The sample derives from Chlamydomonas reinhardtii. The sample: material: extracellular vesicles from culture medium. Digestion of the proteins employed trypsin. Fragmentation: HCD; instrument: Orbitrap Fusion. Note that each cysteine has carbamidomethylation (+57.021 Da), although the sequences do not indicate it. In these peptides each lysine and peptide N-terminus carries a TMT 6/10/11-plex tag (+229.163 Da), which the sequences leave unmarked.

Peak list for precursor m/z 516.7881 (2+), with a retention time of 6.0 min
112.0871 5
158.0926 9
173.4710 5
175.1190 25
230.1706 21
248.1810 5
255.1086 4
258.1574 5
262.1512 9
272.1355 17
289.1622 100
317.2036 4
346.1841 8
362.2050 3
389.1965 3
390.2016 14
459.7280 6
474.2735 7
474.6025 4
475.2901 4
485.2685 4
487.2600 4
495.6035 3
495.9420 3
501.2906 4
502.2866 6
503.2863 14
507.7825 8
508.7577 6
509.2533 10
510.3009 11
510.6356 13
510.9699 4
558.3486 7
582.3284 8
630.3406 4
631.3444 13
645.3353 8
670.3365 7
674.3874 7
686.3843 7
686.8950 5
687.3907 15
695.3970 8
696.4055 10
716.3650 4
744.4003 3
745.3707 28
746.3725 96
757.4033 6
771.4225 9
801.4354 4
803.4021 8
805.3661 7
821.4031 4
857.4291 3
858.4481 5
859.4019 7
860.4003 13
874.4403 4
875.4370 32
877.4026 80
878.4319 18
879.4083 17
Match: SLQEGGGR
Reliability: 95%
Other candidates: none in contention
Modifications: only the fixed ones
Molecular formula: C39[13C]4H74N13[15N]O15
Calculated monoisotopic mass: 1031.5563 Da
Error: +5.2 ppm
Intensity explained: 29%
Bond coverage: 6 of 7
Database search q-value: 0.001
Neutral mass: 1031.562 Da
Peak assignments:
112.0871 5 imm R-NH3
158.0926 9 y1-NH3
173.4710 5 ?
175.1190 25 y1
230.1706 21 intact tag
248.1810 5 ?
255.1086 4 ?
258.1574 5 ?
262.1512 9 ?
272.1355 17 y3-NH3
289.1622 100 y3
317.2036 4 b1
346.1841 8 y4
362.2050 3 ?
389.1965 3 ?
390.2016 14 ?
459.7280 6 ?
474.2735 7 ?
474.6025 4 ?
475.2901 4 ?
485.2685 4 ?
487.2600 4 ?
495.6035 3 ?
495.9420 3 ?
501.2906 4 ?
502.2866 6 ?
503.2863 14 ?
507.7825 8 p-H2O^2
508.7577 6 ?
509.2533 10 ?
510.3009 11 ?
510.6356 13 ?
510.9699 4 ?
558.3486 7 b3
582.3284 8 ?
630.3406 4 ?
631.3444 13 ?
645.3353 8 ?
670.3365 7 ?
674.3874 7 ?
686.3843 7 ?
686.8950 5 ?
687.3907 15 b4
695.3970 8 ?
696.4055 10 ?
716.3650 4 y7
744.4003 3 b5
745.3707 28 ?
746.3725 96 ?
757.4033 6 ?
771.4225 9 ?
801.4354 4 b6
803.4021 8 ?
805.3661 7 ?
821.4031 4 ?
857.4291 3 ?
858.4481 5 b7
859.4019 7 ?
860.4003 13 ?
874.4403 4 ?
875.4370 32 ?
877.4026 80 ?
878.4319 18 ?
879.4083 17 ?